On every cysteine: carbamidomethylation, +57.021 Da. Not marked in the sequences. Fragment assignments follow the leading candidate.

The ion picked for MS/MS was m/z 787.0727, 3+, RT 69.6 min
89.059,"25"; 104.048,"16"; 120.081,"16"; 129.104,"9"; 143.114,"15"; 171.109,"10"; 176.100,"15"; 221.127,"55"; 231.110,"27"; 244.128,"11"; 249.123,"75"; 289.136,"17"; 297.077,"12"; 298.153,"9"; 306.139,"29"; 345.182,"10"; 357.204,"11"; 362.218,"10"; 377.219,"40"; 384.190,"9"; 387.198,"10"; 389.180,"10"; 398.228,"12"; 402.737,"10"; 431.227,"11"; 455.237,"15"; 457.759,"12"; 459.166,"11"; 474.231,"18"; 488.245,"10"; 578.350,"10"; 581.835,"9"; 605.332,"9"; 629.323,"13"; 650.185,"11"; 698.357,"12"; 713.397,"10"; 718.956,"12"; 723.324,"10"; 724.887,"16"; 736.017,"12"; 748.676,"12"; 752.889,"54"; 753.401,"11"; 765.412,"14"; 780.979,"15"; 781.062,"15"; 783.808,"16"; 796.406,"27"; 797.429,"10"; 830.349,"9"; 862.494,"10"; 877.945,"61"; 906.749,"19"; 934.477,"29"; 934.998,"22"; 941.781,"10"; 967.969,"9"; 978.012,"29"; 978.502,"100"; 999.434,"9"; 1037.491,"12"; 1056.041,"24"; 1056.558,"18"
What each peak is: 862.494 y8, 581.835 y11^2, 752.889 y15^2, 796.406 y16^2, 877.945 y17^2, 934.477 y18^2, 978.012 y19^2, 1056.041 y21^2, 249.123 b2, 306.139 b3, 605.332 b6, 231.110 b2-18, 387.198 b4-18, 474.231 b5-18, 221.127 a2, 781.062 precursor-18^3, 244.128 internal-DK, 120.081 imm F
Leading candidate: FTGVSLYSGPGMGDKPVGLVYSK
Reliability: 90%
Modified residues: none
Theoretical neutral mass: 2358.1930 Da
Explained intensity: 42%
Bond coverage: 9 of 22
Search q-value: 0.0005
From protein: Subtilisin-like protease (L484_027403, W9R6D5)

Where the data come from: The sample originates from Morus alba. Sample details: material: suspension culture cells; extract: total protein, phenol extraction, tryptic digest; treatment: control (unelicited); time: 72 h. Digested with trypsin. Spectra were recorded on 6550 iFunnel Q-TOF LC/MS using CID fragmentation.